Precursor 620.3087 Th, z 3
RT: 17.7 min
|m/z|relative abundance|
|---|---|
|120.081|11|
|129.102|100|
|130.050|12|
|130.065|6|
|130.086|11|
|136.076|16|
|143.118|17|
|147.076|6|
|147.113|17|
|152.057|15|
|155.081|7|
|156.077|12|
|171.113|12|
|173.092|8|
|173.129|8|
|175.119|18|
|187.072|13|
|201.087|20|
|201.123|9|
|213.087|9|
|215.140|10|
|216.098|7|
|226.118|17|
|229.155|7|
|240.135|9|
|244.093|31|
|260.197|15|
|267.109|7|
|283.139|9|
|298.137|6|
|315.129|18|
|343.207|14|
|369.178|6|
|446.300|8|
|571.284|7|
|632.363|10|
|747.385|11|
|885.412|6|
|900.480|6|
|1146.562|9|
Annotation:
129.102 y1-H2O
244.093 b3
315.129 b4
147.113 y1
260.197 y2
130.086 y1-NH3
747.385 y7
215.140 y4-NH3++
632.363 y6
1146.562 y11
446.300 y4
216.098 a3
885.412 b10
Candidate: GGEAVGNKGDVQDGESVIK - almost certain, 99%
Molecular formula: C76H127N23O31
Calculated mass: 1857.9068 Da
Matched intensity: 47%
Backbone bonds with an ion: 9 of 18
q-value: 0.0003
Order not shown by the fragments: G1-E3, V5-K8, G9-D10, V11-Q12, G14-E15, S16-V17

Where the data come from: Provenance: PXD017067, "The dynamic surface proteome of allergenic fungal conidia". Experimental condition: organism: Alternaria alternata; material: resting conidia. The digesting enzyme was trypsin. MS instrument: Q Exactive.